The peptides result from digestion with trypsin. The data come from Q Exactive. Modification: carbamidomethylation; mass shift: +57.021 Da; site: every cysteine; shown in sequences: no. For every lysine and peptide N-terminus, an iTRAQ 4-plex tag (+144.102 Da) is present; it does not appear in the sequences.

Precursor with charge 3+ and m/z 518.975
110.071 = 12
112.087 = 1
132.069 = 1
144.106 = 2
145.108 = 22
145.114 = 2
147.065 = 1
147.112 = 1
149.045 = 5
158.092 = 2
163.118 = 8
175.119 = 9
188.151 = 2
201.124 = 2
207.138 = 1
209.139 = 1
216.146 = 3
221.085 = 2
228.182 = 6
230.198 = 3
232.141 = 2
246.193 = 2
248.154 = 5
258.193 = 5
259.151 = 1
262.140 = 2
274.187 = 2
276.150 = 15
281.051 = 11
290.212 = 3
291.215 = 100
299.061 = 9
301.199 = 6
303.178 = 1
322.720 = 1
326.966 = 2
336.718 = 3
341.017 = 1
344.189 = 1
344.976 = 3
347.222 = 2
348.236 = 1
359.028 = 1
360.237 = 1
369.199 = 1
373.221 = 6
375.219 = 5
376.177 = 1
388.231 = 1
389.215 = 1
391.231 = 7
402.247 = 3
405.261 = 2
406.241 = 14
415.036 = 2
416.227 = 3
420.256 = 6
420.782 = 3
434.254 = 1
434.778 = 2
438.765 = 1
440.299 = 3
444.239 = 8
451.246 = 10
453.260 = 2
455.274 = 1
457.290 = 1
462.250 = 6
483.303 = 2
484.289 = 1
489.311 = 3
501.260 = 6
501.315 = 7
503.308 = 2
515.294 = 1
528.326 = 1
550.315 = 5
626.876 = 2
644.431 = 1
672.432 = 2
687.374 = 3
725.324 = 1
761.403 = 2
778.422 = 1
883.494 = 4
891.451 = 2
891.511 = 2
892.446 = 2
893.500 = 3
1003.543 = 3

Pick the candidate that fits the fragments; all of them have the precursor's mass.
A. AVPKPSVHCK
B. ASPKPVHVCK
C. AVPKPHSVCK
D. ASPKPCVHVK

Answer: B
b and y ions that find a matching peak: 6 for A, 13 for B, 5 for C and 7 for D.

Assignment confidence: 99%
Peak identities:
291.215 → y1
145.108 → intact tag
110.071 → immonium H
451.246 → y2
550.315 → y3
883.494 → y6
687.374 → y4
336.718 → b4²⁺
216.146 → b1
626.876 → y8²⁺
434.778 → b6²⁺
188.151 → a1
503.308 → b7²⁺
274.187 → y1-NH3
672.432 → b4
457.290 → int. SPK
344.189 → y4²⁺
303.178 → b2
644.431 → a4